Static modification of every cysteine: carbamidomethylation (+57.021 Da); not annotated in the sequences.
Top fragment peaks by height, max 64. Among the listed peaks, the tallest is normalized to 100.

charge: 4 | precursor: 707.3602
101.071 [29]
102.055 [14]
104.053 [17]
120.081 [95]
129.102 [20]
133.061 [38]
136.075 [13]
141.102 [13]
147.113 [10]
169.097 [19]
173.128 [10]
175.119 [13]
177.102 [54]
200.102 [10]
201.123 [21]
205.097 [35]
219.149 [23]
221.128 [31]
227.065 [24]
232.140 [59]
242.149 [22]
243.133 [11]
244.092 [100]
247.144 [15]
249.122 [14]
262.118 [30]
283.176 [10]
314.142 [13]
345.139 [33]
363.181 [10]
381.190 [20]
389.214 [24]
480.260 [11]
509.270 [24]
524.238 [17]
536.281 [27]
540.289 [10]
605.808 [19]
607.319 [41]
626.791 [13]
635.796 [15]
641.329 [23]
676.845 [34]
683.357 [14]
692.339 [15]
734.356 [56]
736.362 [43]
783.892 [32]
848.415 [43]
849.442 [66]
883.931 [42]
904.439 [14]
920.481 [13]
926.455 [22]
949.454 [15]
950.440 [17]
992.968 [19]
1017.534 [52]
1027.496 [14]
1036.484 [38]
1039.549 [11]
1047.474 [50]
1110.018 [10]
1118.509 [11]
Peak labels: 147.113: y1+; 389.214: y4+; 536.281: y5+; 607.319: y6+; 736.362: y7+; 849.442: y8+; 920.481: y9+; 1017.534: y10+; 509.270: y10++; 244.092: b2+; 345.139: b3+; 1027.496: b10+; 635.796: b12++; 692.339: b13++; 129.102: y1-H2O+; 201.123: y2-NH3+; 227.065: b2-NH3+; 626.791: b12-H2O++; 141.102: internal PA-CO; 169.097: internal PA; 177.102: internal FG-CO; 200.102: internal QA; 205.097: internal FG; 242.149: internal QI; 243.133: internal LE; 283.176: internal PGK; 314.142: internal QAN; 101.071: immonium Q; 102.055: immonium E; 120.081: immonium F
Shortlist:
  DQTPGKGTLEDQIIQANPALEAFGNAK | firm, 99%
Theoretical neutral mass: 2825.4196 Da
Share of listed intensity explained: 52%
Bonds covered: 13 of 26
Protein match: Myosin-7 (Myh7, Q91Z83)
Species: Mus musculus
Order not shown by the fragments: D1-Q2, P4-E10, D11-Q12, I14-N17, G24-A26

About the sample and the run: Organisms in this study: Homo sapiens and Mus musculus. Proteins were cut into peptides with trypsin. Instrument: Q Exactive.